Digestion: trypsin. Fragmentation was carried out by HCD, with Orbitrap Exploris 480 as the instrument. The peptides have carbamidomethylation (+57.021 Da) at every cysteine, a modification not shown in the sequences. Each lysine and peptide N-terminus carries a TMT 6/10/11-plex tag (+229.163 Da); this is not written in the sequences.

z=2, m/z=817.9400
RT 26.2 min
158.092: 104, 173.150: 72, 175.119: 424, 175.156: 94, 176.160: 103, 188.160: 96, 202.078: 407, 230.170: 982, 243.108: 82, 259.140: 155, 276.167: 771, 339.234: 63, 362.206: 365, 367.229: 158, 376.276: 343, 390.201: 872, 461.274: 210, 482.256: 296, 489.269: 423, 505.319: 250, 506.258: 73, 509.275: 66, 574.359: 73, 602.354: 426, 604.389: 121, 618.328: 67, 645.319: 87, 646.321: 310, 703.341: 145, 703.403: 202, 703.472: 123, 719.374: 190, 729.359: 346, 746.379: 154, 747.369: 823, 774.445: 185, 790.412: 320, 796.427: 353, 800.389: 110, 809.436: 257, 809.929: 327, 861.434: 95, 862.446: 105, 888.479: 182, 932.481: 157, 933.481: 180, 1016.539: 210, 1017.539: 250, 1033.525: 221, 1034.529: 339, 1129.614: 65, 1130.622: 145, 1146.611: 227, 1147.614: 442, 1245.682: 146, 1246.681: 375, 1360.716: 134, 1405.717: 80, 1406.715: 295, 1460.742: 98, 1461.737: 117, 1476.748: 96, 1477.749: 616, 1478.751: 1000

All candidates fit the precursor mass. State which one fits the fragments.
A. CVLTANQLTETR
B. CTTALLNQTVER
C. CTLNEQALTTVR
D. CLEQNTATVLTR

Chosen: A (CVLTANQLTETR). Looking at matched b and y ions, we get 16 for A, 5 for B, 4 for C and 5 for D.

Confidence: near certain
Identified fragments: y1-NH3 (158.092); y1 (175.119); tag ion (230.170); y2-NH3 (259.140); y2 (276.167); a1 (362.206); b1 (390.201); a2 (461.274); b2 (489.269); y4 (506.258); a3 (574.359); b3 (602.354); b4 (703.403); b5 (774.445); precursor-NH3²⁺ (809.436); y7 (861.434); b6 (888.479); y8 (932.481); y8 isotope (933.481); b7 (1016.539); b7 isotope (1017.539); y9 (1033.525); b8 (1129.614); y10 (1146.611); y11 (1245.682)